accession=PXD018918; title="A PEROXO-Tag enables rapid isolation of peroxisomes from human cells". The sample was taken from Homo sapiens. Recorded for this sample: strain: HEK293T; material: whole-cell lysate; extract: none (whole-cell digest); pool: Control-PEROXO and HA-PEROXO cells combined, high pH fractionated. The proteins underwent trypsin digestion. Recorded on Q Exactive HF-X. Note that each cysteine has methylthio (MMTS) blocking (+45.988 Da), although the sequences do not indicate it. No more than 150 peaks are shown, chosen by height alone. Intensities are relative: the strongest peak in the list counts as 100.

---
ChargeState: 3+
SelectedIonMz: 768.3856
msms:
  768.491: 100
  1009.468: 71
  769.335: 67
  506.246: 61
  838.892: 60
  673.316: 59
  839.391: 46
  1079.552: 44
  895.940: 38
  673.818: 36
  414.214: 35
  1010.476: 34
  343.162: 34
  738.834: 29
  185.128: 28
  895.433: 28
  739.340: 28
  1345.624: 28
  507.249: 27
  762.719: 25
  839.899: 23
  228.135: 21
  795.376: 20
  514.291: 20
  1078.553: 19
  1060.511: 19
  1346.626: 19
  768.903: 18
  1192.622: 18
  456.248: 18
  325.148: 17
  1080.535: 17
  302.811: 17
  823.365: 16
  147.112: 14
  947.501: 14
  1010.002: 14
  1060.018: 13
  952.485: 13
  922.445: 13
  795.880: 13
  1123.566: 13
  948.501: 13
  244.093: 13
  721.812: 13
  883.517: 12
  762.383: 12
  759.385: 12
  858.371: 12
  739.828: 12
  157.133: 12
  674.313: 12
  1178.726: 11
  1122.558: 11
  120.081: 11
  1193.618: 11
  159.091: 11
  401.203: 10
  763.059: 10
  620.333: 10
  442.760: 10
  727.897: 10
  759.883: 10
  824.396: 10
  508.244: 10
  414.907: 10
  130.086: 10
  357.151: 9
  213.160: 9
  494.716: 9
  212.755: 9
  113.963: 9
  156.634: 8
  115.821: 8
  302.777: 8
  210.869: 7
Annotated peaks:
mz,ion
147.112,y1
1345.624,y13
673.316,y13++
738.834,y14++
795.376,y15++
838.892,y16++
895.433,y17++
1060.018,y20++
185.128,b2
401.203,b4
514.291,b5
130.086,y1-NH3
244.093,y4-NH3++
157.133,a2
762.383,parent-H2O+++
762.719,parent-NH3+++
673.818,y13++ 13C
739.340,y14++ 13C
763.059,parent-NH3+++ 13C
795.880,y15++ 13C
839.391,y16++ 13C
839.899,y16++ 13C2
895.940,y17++ 13C
1060.511,y20++ 13C
1346.626,y13 13C
Sequence: LATDLLSLMPSLTSGEVAHCAK
Confidence in the match: fairly high
Other possibilities: none in contention
Molecular formula: C98H167N25O32S3
Precursor error: -0.9 ppm
Bond coverage: 8 of 21
Protein match: FAST kinase domain-containing protein 4 (TBRG4, Q969Z0)
Location: 316-337
Observed mass: 2302.135 Da
Order not fixed by the main ion series: L1-A2, T3-D4, P10-A21